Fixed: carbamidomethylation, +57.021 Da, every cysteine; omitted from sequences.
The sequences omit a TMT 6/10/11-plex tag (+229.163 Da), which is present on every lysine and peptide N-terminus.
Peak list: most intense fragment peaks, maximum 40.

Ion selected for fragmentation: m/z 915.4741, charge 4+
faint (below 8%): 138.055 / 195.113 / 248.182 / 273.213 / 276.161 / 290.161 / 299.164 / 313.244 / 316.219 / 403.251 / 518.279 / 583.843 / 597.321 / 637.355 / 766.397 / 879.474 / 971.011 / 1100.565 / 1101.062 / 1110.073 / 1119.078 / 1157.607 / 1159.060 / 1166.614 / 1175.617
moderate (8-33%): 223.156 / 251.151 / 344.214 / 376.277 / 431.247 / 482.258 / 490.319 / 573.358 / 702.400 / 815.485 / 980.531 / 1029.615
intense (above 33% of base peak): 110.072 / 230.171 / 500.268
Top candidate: NSSPPPS(ph)PNKNNNAVDSGIHLTIEM(ox)NK (confidence 50%); or NSS(ph)PPPSPNKNNNAVDSGIHLTIEM(ox)NK (confidence 35%); or NSSPPPSPNKNNNAVDS(ph)GIHLTIEM(ox)NK (confidence 5%)
Protein: Plasma membrane calcium-transporting ATPase 1 (Atp2b1, G5E829)
Protein's organism: Mus musculus
Annotation, taking the likeliest candidate:
  110.072 imm(H)
  195.113 internal PP
  223.156 internal IH-28
  230.171 cleaved tag
  251.151 internal IH
  316.219 a1
  344.214 b1
  376.277 y1
  403.251 a2
  431.247 b2
  482.258 y6-17^2
  490.319 y2
  500.268 b3-18
  518.279 b3
  573.358 y3-64
  597.321 b4-18
  637.355 y3
  702.400 y4-64
  766.397 y4
  815.485 y5-64
  879.474 y5
  980.531 y6
  1029.615 y7-64

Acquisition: The sample derives from Mus musculus. Recorded for this sample: method: TMT labelled, phosphopeptide enrichment, LC-MS/MS. The proteins were cleaved with trypsin. The data were collected using HCD fragmentation.